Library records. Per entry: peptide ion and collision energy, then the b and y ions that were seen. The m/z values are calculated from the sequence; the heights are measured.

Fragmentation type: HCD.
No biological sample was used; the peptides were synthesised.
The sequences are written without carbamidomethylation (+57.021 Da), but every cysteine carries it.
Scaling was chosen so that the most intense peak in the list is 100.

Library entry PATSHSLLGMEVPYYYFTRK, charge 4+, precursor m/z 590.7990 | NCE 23
147.113 7 y1
169.097 10 b2
247.622 11 b5^2
276.169 3 y4^2
291.138 37 b6^2
347.680 52 b7^2
357.700 8 y5^2
404.222 44 b8^2
432.732 12 b9^2
439.232 13 y6^2
494.236 8 b5
498.253 10 b10^2
499.580 2 y11^3
551.330 21 y4
556.281 11 y13^3
562.774 59 b11^2
569.290 77 y8^2
581.268 9 b6
612.308 38 b12^2
618.824 16 y9^2
660.834 11 b13^2
683.346 19 y10^2
694.352 21 b7
714.393 35 y5
731.366 22 y18^3
742.366 14 b14^2
748.866 21 y11^2
755.045 20 y19^3
777.376 100 y12^2
807.436 6 b8
833.919 62 y13^2
864.457 7 b9
877.457 21 y6
890.461 9 y14^2
933.977 5 y15^2
1040.520 7 y7
1124.541 7 b11
1137.573 24 y8

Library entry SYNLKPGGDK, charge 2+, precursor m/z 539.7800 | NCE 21
147.113 22 y1
251.103 37 b2
365.146 42 b3
414.732 91 y8^2
473.235 100 y5
478.230 53 b4
496.264 20 y9^2
601.330 56 y6
606.325 11 b5
714.414 36 y7
828.457 85 y8
932.447 26 b9

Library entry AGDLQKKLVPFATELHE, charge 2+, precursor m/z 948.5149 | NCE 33
148.060 15 y1
244.093 43 b3
285.119 100 y2
357.177 23 b4
398.203 17 y3
485.235 24 b5
527.246 9 y4
613.330 15 b6
628.294 15 y5
741.425 16 b7
749.917 14 b14^2
826.972 18 y14^2
854.509 34 b8
874.988 20 b16^2
884.486 13 y15^2
943.452 95 y8
953.578 58 b9
1042.520 25 y9
1155.604 30 y10
1283.699 31 y11
1411.794 19 y12

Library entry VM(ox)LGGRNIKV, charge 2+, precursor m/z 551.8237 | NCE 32
118.086 2 y1
246.181 18 y2
247.111 38 b2
359.265 1 y3
360.195 6 b3
372.230 2 y7^2
372.695 3 b7^2
428.772 6 y8^2
429.237 1 b8^2
493.284 6 b9^2
502.289 36 y9^2
629.409 1 y5
630.339 1 b6
686.431 7 y6
743.452 57 y7
856.536 100 y8
985.561 2 b9
1003.572 4 y9

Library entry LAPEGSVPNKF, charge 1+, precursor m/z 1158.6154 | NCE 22
294.181 2 y2
468.245 1 b5
505.277 100 y4
555.277 3 b6
604.345 5 y5
654.346 28 b7
691.377 2 y6
748.399 11 y7
865.441 2 b9
974.494 49 y9
993.536 10 b10
1045.531 2 y10

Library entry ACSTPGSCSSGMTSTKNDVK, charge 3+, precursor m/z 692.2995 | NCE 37
147.113 32 y1
232.075 86 b2
246.181 61 y2
319.107 12 b3
361.208 9 y3
446.740 6 y8^2
475.251 18 y4
603.346 18 y5
704.394 12 y6
707.819 11 y13^2
751.335 9 y14^2
779.845 19 y15^2
791.426 28 y7
828.372 100 y16^2
878.896 7 y17^2
892.473 34 y8
922.412 11 y18^2
1023.514 13 y9
1080.535 25 y10
1167.567 24 y11
1254.599 26 y12
1414.630 11 y13
1501.662 8 y14
1558.684 9 y15

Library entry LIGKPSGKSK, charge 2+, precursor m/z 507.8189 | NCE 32
147.113 15 y1
227.175 15 b2
234.145 11 y2
284.197 4 b3
302.177 3 y6^2
366.224 2 y7^2
394.735 14 y8^2
419.261 3 y4
451.277 21 y9^2
506.293 3 y5
603.346 100 y6
731.441 3 y7
781.493 3 b8
788.462 75 y8
868.525 2 b9
901.547 5 y9

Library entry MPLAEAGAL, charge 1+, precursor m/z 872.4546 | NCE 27
229.101 9 b2
342.185 50 b3
413.222 58 b4
460.240 7 y5
531.277 11 y6
542.264 94 b5
613.301 76 b6
670.323 52 b7
741.360 100 b8

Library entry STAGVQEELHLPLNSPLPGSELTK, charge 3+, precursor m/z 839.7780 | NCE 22
147.113 6 y1
189.087 24 b2
248.160 4 y2
260.124 4 b3
317.146 19 b4
361.245 4 y3
366.200 13 y7^2
416.214 39 b5
471.269 47 y9^2
514.785 19 y10^2
526.754 8 b10^2
544.273 9 b6
571.806 12 y11^2
583.296 16 b11^2
628.348 4 y12^2
631.822 7 b12^2
634.341 5 y6
673.315 6 b7
676.875 61 y13^2
688.364 29 b13^2
731.393 94 y7
733.417 15 y14^2
745.386 38 b14^2
788.902 98 b15^2
801.946 12 y15^2
837.428 14 b16^2
844.477 8 y8
858.488 15 y16^2
893.970 40 b17^2
915.442 7 b9
923.009 15 y17^2
941.530 100 y9
987.531 33 y18^2
1028.562 32 y10
1051.560 97 y19^2
1101.094 13 y20^2
1129.605 42 y21^2
1142.605 23 y11
1165.124 36 y22^2
1165.585 55 b11
1352.742 14 y13
1375.722 7 b13
1489.765 5 b14
1576.797 10 b15

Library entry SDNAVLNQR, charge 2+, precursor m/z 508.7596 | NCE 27
175.119 23 y1
203.066 13 b2
315.190 8 y5^2
317.109 16 b3
350.709 5 y6^2
388.146 34 b4
407.730 11 y7^2
417.220 28 y3
530.305 100 y4
629.373 61 y5
700.410 31 y6
814.453 20 y7
929.480 21 y8

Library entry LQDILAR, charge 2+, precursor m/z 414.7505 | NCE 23
175.119 5 y1
242.150 41 b2
246.156 6 y2
357.177 9 b3
358.208 13 y6^2
359.240 11 y3
470.261 2 b4
472.324 13 y4
587.351 100 y5
715.410 16 y6

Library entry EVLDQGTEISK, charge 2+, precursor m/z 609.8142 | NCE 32
147.113 10 y1
229.118 84 b2
234.145 37 y2
342.202 4 b3
347.229 15 y3
381.703 6 y7^2
439.217 13 y8^2
457.229 2 b4
476.271 11 y4
495.759 7 y9^2
577.319 10 y5
634.341 71 y6
762.399 38 y7
877.426 100 y8
990.510 85 y9

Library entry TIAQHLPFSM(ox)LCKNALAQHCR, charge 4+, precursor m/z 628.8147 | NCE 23
175.119 4 y1
215.139 36 b2
236.608 4 y3^2
286.176 5 b3
300.637 4 y4^2
335.150 6 y2
336.156 9 y5^2
392.698 3 y6^2
414.235 4 b4
472.209 12 y3
498.269 4 b9^2
535.587 9 y13^3
549.285 6 y9^2
551.294 6 b5
571.787 5 b10^2
576.957 10 b15^3
600.267 16 y4
616.960 43 y15^3
638.331 4 b17^3
654.655 19 y16^3
664.378 10 b6
671.304 18 y5
685.843 10 y11^2
700.341 29 y17^3
743.028 5 y18^3
766.707 100 y19^3
784.388 3 y6
829.413 9 b14^2
864.932 13 b15^2
921.474 5 b16^2
924.937 6 y15^2

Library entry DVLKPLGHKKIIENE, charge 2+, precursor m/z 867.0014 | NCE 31
148.060 8 y1
215.103 100 b2
262.103 17 y2
328.187 18 b3
391.146 5 y3
553.334 5 b5
558.848 8 b10^2
615.390 9 b11^2
639.364 10 y11^2
703.412 9 y12^2
745.409 11 y6
860.499 6 b8
873.504 9 y7